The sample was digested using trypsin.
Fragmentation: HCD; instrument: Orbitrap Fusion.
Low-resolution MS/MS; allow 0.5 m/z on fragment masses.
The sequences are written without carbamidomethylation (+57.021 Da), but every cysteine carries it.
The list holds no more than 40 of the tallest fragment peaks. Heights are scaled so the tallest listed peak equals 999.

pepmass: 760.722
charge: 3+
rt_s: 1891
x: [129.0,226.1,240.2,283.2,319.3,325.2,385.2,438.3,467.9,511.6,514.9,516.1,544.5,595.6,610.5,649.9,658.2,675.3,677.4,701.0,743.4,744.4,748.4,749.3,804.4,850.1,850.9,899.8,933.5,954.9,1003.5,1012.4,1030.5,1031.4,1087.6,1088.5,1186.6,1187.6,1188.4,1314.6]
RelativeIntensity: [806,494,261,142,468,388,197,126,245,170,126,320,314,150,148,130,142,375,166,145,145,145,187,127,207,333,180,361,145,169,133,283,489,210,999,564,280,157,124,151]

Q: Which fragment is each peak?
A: 1087.6 [y11] | 1088.5 [y11 isotope] | 1030.5 [y10] | 319.3 [y3] | 675.3 [y20³⁺] | 899.8 [y18²⁺] | 850.1 [y17²⁺] | 516.1 [y10²⁺] | 544.5 [y11²⁺] | 1012.4 [y20²⁺] | 1186.6 [y12] | 240.2 [b2-H2O] | 1031.4 [y10 isotope] | 748.4 [y7] | 677.4 [y6] | 1187.6 [y12 isotope] | 1314.6 [y13] | 933.5 [y9] | 658.2 [y13²⁺]

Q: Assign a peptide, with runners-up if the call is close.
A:
#1 EKPQVGEVVQVGPGKANEDGSR: 0.99

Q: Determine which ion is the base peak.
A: The signal at m/z 1087.6 corresponds to y11, namely the last 11 residues (GPGKANEDGSR), charge 1+.